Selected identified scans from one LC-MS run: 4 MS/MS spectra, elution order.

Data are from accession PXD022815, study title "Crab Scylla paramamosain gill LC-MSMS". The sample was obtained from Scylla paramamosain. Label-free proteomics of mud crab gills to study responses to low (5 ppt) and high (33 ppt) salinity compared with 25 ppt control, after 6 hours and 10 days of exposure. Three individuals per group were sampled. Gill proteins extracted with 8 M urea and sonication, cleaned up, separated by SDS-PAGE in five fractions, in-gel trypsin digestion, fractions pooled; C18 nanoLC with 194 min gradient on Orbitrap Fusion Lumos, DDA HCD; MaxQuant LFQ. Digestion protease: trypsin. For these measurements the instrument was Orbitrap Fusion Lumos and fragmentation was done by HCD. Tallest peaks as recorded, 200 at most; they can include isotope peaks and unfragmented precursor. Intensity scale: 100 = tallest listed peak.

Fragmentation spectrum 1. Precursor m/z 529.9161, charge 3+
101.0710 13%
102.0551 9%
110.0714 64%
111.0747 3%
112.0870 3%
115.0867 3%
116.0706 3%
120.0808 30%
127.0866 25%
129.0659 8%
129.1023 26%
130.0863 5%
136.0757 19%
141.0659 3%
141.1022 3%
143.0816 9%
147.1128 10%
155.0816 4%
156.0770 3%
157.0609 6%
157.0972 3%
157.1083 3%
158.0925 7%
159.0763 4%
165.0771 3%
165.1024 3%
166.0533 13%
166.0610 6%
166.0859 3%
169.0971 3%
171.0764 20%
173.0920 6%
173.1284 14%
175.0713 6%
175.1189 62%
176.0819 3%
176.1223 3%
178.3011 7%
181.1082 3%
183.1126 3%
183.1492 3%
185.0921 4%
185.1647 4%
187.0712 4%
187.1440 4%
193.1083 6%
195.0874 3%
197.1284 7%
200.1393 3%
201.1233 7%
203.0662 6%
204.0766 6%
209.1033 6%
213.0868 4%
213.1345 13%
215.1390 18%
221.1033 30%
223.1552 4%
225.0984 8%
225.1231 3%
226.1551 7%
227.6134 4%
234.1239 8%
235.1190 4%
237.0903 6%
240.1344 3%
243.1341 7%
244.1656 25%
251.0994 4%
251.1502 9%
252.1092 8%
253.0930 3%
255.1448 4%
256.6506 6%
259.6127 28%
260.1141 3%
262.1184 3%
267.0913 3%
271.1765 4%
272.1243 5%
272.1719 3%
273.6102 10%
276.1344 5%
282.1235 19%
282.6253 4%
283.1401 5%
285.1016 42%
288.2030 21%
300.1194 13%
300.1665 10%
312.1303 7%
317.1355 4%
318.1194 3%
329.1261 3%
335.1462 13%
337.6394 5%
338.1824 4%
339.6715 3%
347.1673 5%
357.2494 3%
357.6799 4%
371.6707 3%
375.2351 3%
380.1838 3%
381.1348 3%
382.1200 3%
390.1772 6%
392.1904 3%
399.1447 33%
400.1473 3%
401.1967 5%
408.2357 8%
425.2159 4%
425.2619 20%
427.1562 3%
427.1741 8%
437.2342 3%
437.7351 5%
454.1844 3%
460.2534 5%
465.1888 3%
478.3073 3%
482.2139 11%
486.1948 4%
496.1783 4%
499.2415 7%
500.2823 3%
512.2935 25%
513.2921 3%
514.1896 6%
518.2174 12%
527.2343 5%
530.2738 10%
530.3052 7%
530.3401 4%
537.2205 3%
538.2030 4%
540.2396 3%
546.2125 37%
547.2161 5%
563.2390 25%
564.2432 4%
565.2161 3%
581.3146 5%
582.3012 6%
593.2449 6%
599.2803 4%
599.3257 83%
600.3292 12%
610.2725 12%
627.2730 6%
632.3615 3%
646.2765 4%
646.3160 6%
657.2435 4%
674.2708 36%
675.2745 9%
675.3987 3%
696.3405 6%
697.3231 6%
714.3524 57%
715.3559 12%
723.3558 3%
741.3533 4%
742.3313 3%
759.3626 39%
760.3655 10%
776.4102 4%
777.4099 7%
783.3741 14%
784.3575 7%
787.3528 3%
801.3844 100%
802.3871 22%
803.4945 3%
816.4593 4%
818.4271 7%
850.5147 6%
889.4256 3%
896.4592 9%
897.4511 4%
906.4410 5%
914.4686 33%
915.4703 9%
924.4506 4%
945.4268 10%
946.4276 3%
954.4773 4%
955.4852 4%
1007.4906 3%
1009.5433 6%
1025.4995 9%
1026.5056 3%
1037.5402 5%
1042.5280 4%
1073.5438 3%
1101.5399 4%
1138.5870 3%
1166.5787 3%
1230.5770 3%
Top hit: M[+15.9949]HNFQLSDSSHLR, 0.99
Calculated mass: 1586.7260 Da
Error: +0.3 ppm
Backbone bonds with an ion: 11 of 12
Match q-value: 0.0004
Protein match: RRM domain-containing protein (O3P69_020050, A0AAW0TKU6)
Precursor neutral mass: 1586.726 Da
Order taken from the database: M1-H2
Annotated peaks: [(101.0710, "imm(Q)"), (110.0714, "imm(H)"), (111.0747, "imm(H) M+1"), (112.0870, "imm(R-NH3)"), (120.0808, "imm(F)"), (157.0609, "internal-SS-H2O"), (157.1083, "y1-H2O+"), (158.0925, "y1-NH3+"), (173.1284, "internal-LS-CO"), (175.0713, "internal-SS"), (175.1189, "y1+"), (176.1223, "y1+ M+1"), (183.1126, "internal-LS-H2O"), (201.1233, "internal-LS"), (203.0662, "internal-SD"), (213.1345, "y3++"), (221.1033, "b2-CH4SO+"), (223.1552, "internal-HL-CO"), (225.0984, "internal-SH"), (234.1239, "internal-NF-CO"), (251.1502, "internal-HL"), (252.1092, "internal-HN"), (256.6506, "y4++"), (262.1184, "internal-NF"), (267.0913, "b2-H2O+"), (271.1765, "y2-NH3+"), (273.6102, "b4++"), (276.1344, "internal-FQ"), (285.1016, "b2+"), (288.2030, "y2+"), (300.1665, "y5++"), (312.1303, "internal-SSH"), (329.1261, "b5-NH3++"), (335.1462, "b3-CH4SO+"), (337.6394, "b5++"), (338.1824, "internal-SHL"), (357.6799, "y6++"), (381.1348, "b3-H2O+"), (382.1200, "b3-NH3+"), (390.1772, "internal-NFQ"), (392.1904, "y7-H2O++"), (399.1447, "b3+"), (400.1473, "b3+ M+1"), (401.1967, "y7++"), (408.2357, "y3-NH3+"), (425.2159, "internal-SSHL"), (425.2619, "y3+"), (427.1562, "internal-DSSH"), (482.2139, "b4-CH4SO+"), (512.2935, "y4+"), (513.2921, "y4+ M+1"), (518.2174, "a4+"), (527.2343, "internal-HNFQ"), (546.2125, "b4+"), (547.2161, "b4+ M+1"), (581.3146, "y5-H2O+"), (582.3012, "y5-NH3+"), (599.3257, "y5+"), (600.3292, "y5+ M+1"), (610.2725, "b5-CH4SO+"), (646.2765, "a5+"), (657.2435, "b5-NH3+"), (674.2708, "b5+"), (675.2745, "b5+ M+1"), (696.3405, "y6-H2O+"), (697.3231, "y6-NH3+"), (714.3524, "y6+"), (715.3559, "y6+ M+1"), (723.3558, "b6-CH4SO+"), (759.3626, "a6+"), (760.3655, "a6+ M+1"), (783.3741, "y7-H2O+"), (784.3575, "y7-NH3+"), (787.3528, "b6+"), (801.3844, "y7+"), (802.3871, "y7+ M+1"), (896.4592, "y8-H2O+"), (914.4686, "y8+"), (915.4703, "y8+ M+1"), (1025.4995, "y9-NH3+"), (1026.5056, "y9-NH3+ M+1"), (1042.5280, "y9+")]

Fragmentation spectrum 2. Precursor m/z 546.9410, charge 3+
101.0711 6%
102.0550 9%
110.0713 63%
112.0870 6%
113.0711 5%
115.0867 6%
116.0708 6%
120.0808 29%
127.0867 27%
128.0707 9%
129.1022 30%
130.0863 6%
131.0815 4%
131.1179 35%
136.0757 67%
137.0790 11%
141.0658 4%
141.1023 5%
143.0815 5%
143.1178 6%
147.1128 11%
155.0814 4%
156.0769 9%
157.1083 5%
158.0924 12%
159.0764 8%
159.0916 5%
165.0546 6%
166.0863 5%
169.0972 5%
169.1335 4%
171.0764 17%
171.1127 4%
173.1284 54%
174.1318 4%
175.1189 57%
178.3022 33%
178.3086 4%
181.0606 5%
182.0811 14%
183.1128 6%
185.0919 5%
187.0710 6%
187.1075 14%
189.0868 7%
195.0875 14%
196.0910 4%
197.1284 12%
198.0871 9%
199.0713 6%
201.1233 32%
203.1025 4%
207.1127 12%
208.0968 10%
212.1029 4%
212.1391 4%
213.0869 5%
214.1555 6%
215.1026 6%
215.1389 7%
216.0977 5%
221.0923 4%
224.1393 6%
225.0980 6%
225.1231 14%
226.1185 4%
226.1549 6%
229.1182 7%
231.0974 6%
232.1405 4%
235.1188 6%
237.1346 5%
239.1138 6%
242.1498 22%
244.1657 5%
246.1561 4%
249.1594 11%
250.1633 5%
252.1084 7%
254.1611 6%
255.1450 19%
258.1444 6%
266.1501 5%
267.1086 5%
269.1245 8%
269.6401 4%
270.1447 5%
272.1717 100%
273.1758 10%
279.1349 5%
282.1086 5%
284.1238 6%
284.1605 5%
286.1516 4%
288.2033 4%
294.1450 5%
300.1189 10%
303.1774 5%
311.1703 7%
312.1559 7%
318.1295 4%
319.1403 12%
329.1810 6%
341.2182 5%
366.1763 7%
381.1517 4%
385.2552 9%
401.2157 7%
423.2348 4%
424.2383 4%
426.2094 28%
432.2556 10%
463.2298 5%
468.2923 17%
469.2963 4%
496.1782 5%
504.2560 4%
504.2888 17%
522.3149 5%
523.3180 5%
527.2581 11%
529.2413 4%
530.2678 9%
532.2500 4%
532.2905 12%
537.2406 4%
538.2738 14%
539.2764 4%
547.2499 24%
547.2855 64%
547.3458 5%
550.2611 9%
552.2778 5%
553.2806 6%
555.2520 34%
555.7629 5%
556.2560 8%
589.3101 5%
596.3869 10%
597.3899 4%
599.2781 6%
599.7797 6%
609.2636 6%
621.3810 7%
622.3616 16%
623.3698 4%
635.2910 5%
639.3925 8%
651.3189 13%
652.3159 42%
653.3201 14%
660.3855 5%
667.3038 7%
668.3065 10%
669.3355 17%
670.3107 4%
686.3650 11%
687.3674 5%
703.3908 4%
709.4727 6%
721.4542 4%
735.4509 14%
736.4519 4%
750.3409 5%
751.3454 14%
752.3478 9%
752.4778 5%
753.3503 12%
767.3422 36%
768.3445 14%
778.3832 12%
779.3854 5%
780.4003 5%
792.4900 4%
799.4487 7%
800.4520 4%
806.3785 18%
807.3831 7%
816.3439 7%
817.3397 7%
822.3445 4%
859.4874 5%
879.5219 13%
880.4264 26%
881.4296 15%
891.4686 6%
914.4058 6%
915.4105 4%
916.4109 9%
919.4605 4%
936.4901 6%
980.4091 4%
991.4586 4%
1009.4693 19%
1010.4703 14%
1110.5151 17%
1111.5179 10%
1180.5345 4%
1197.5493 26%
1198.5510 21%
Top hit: LQSLSTEIDNHEPR, 0.99
Calculated mass: 1637.8009 Da
Error: +0.2 ppm
Backbone bonds with an ion: 12 of 13
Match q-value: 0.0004
Protein match: Spectrin beta chain (O3P69_005118, A0AAW0UD94)
Precursor neutral mass: 1637.801 Da
Order taken from the database: L1-Q2
Annotated peaks: [(101.0711, "imm(Q)"), (102.0550, "imm(E)"), (110.0713, "imm(H)"), (112.0870, "imm(R-NH3)"), (157.1083, "y1-H2O+"), (158.0924, "y1-NH3+"), (175.1189, "y1+"), (214.1555, "a2+"), (224.1393, "b2-H2O+"), (225.1231, "b2-NH3+"), (242.1498, "b2+"), (254.1611, "y2-H2O+"), (255.1450, "y2-NH3+"), (269.6401, "y4++"), (272.1717, "y2+"), (273.1758, "y2+ M+1"), (300.1189, "internal-STE-H2O"), (311.1703, "b3-H2O+"), (312.1559, "b3-NH3+"), (318.1295, "internal-STE"), (329.1810, "b3+"), (381.1517, "internal-NHE"), (401.2157, "y3+"), (496.1782, "internal-DNHE"), (538.2738, "y4+"), (539.2764, "y4+ M+1"), (555.7629, "y9++"), (599.2781, "y10++"), (599.7797, "y10++ M+1"), (635.2910, "y5-NH3+"), (652.3159, "y5+"), (653.3201, "y5+ M+1"), (767.3422, "y6+"), (768.3445, "y6+ M+1"), (880.4264, "y7+"), (881.4296, "y7+ M+1"), (991.4586, "y8-H2O+"), (1009.4693, "y8+"), (1010.4703, "y8+ M+1"), (1110.5151, "y9+"), (1111.5179, "y9+ M+1"), (1197.5493, "y10+"), (1198.5510, "y10+ M+1")]

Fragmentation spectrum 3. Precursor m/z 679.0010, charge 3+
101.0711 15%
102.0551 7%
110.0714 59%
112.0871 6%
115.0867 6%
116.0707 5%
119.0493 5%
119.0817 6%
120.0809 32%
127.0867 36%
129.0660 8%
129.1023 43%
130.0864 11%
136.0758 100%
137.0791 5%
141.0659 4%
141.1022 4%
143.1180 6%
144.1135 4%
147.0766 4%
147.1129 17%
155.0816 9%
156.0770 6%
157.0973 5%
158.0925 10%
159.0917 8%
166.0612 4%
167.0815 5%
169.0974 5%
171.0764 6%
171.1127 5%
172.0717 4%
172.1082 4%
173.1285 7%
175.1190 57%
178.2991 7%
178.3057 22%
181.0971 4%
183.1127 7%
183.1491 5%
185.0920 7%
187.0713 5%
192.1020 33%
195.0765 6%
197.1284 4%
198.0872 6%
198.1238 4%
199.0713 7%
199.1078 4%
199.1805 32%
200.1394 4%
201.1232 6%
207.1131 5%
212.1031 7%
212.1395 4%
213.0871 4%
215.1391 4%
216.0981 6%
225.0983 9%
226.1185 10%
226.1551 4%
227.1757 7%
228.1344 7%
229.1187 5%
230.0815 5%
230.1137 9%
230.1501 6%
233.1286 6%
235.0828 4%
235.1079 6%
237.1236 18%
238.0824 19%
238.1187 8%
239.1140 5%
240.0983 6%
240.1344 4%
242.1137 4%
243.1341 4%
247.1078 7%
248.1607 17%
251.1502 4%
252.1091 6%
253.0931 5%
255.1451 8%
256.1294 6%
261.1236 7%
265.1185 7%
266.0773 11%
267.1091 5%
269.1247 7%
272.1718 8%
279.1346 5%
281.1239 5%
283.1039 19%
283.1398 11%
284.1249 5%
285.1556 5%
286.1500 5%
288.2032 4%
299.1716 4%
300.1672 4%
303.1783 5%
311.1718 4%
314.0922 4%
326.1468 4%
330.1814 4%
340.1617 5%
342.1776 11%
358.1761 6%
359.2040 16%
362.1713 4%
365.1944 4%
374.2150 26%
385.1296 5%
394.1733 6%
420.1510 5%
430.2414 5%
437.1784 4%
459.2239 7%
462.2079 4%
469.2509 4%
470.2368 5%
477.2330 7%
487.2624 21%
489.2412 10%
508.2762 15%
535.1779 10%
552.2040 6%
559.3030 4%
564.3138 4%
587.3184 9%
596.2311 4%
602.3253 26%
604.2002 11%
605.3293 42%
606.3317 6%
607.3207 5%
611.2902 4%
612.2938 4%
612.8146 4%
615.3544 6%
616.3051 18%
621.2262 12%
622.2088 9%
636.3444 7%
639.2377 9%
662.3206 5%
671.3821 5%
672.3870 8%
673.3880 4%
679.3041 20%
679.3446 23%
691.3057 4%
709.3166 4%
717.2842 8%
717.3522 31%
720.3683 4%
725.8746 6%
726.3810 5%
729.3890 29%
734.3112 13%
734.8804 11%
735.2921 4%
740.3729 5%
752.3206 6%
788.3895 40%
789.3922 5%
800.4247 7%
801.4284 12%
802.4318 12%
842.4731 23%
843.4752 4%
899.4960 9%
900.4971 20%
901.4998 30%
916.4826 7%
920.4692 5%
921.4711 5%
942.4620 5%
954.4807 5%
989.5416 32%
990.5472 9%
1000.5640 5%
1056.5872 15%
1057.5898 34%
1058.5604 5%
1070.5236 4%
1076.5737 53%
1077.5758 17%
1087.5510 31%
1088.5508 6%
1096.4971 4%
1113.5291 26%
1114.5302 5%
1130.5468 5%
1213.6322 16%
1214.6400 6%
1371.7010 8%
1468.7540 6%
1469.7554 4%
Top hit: YTQSSPGTHSFIIEQPSR, 0.98
Calculated mass: 2033.9807 Da
Error: +0.2 ppm
Backbone bonds with an ion: 12 of 17
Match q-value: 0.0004
Precursor neutral mass: 2033.981 Da
Order taken from the database: Y1-T2, Q3-S5, G7-T8, P16-S17
Annotated peaks: [(101.0711, "imm(Q)"), (102.0551, "imm(E)"), (110.0714, "imm(H)"), (112.0871, "imm(R-NH3)"), (120.0809, "imm(F)"), (136.0758, "imm(Y)"), (137.0791, "imm(Y) M+1"), (158.0925, "y1-NH3+"), (175.1190, "y1+"), (237.1236, "a2+"), (238.1187, "internal-PGT-H2O"), (242.1137, "internal-SPG"), (247.1078, "b2-H2O+"), (256.1294, "internal-PGT"), (265.1185, "b2+"), (326.1468, "internal-THS"), (342.1776, "y3-NH3+"), (359.2040, "y3+"), (365.1944, "y6++"), (469.2509, "y4-H2O+"), (470.2368, "y4-NH3+"), (487.2624, "y4+"), (607.3207, "y10++"), (616.3051, "y5+"), (725.8746, "y13-H2O++"), (726.3810, "y13-H2O++ M+1"), (729.3890, "y6+"), (734.8804, "y13++"), (842.4731, "y7+"), (843.4752, "y7+ M+1"), (989.5416, "y8+"), (990.5472, "y8+ M+1"), (1058.5604, "y9-H2O+"), (1076.5737, "y9+"), (1077.5758, "y9+ M+1"), (1213.6322, "y10+"), (1214.6400, "y10+ M+1"), (1371.7010, "y12+"), (1468.7540, "y13+"), (1469.7554, "y13+ M+1")]

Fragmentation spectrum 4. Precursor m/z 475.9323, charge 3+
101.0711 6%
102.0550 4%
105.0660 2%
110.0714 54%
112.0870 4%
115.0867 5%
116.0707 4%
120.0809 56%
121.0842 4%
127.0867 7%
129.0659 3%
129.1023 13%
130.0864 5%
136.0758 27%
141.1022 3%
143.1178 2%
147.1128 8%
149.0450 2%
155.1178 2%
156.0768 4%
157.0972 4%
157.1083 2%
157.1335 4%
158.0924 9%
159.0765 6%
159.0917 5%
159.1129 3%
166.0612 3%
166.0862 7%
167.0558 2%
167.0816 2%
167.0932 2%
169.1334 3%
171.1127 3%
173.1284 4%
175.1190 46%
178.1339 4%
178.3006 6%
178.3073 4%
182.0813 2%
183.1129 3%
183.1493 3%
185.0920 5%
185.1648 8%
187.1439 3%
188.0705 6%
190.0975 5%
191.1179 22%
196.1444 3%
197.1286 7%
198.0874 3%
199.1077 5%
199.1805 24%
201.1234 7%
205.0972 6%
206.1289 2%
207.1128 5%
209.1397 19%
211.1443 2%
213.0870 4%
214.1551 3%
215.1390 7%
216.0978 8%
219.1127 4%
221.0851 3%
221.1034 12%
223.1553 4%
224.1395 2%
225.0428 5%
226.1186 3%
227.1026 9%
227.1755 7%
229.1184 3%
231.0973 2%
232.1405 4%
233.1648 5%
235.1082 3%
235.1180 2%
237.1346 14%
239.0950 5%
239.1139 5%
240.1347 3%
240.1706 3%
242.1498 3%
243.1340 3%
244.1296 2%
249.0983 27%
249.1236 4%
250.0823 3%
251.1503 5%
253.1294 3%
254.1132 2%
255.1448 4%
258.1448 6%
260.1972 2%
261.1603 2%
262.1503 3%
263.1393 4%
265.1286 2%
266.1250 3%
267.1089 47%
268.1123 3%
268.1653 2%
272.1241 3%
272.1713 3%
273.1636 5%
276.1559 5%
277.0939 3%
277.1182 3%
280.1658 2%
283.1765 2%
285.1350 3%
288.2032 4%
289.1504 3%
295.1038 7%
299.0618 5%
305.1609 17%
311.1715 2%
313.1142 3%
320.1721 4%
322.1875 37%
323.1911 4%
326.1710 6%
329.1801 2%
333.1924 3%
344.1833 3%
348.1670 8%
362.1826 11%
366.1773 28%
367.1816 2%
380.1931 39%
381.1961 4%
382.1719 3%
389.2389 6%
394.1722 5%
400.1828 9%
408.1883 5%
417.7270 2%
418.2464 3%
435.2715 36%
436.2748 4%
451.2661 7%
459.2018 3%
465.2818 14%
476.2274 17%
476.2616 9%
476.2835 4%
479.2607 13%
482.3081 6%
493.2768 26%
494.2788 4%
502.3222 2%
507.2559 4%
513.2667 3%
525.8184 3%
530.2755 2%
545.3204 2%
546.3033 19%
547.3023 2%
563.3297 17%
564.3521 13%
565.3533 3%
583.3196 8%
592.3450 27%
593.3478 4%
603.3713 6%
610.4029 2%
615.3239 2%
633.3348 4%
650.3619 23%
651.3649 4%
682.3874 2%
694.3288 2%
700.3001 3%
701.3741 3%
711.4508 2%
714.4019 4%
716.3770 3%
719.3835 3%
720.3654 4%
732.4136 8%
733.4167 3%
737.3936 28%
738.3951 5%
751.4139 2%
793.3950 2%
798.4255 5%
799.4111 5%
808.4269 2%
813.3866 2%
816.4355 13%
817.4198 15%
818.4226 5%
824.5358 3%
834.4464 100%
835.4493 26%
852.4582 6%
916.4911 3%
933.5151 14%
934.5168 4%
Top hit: LLEHVPSSQIFR, 0.99
Calculated mass: 1424.7776 Da
Error: -1.8 ppm
Backbone bonds with an ion: 9 of 11
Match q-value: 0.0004
Protein match: RNA helicase (O3P69_009134, A0AAW0TAG5)
Precursor neutral mass: 1424.775 Da
Order taken from the database: E3-H4
Annotated peaks: [(101.0711, "imm(Q)"), (102.0550, "imm(E)"), (110.0714, "imm(H)"), (112.0870, "imm(R-NH3)"), (120.0809, "imm(F)"), (121.0842, "imm(F) M+1"), (157.0972, "internal-PS-CO"), (157.1083, "y1-H2O+"), (158.0924, "y1-NH3+"), (167.0816, "internal-PS-H2O"), (169.1334, "internal-VP-CO"), (175.1190, "y1+"), (185.0920, "internal-PS"), (197.1286, "internal-VP"), (198.0874, "internal-SQ-H2O"), (199.1805, "a2+"), (209.1397, "internal-HV-CO"), (214.1551, "internal-QI-CO"), (215.1390, "internal-LE-CO"), (216.0978, "internal-SQ"), (227.1755, "b2+"), (233.1648, "internal-IF-CO"), (237.1346, "internal-HV"), (239.1139, "internal-EH-CO"), (242.1498, "internal-QI"), (243.1340, "internal-LE"), (249.0983, "internal-EH-H2O"), (254.1132, "internal-PSS-H2O"), (261.1603, "internal-IF"), (267.1089, "internal-EH"), (268.1123, "internal-EH M+1"), (272.1241, "internal-PSS"), (305.1609, "y2-NH3+"), (311.1715, "internal-SQI-H2O"), (322.1875, "y2+"), (323.1911, "y2+ M+1"), (329.1801, "internal-SQI"), (348.1670, "internal-EHV-H2O"), (362.1826, "internal-LEH-H2O"), (366.1773, "internal-EHV"), (367.1816, "internal-EHV M+1"), (380.1931, "internal-LEH"), (381.1961, "internal-LEH M+1"), (400.1828, "internal-PSSQ"), (417.7270, "y7++"), (418.2464, "y3-NH3+"), (435.2715, "y3+"), (436.2748, "y3+ M+1"), (465.2818, "a4+"), (479.2607, "internal-LEHV"), (493.2768, "b4+"), (494.2788, "b4+ M+1"), (513.2667, "internal-PSSQI"), (545.3204, "y4-H2O+"), (546.3033, "y4-NH3+"), (547.3023, "y4-NH3+ M+1"), (563.3297, "y4+"), (564.3521, "a5+"), (565.3533, "a5+ M+1"), (592.3450, "b5+"), (593.3478, "b5+ M+1"), (633.3348, "y5-NH3+"), (650.3619, "y5+"), (651.3649, "y5+ M+1"), (719.3835, "y6-H2O+"), (720.3654, "y6-NH3+"), (737.3936, "y6+"), (738.3951, "y6+ M+1"), (816.4355, "y7-H2O+"), (817.4198, "y7-NH3+"), (818.4226, "y7-NH3+ M+1"), (834.4464, "y7+"), (835.4493, "y7+ M+1"), (916.4911, "y8-NH3+"), (933.5151, "y8+"), (934.5168, "y8+ M+1")]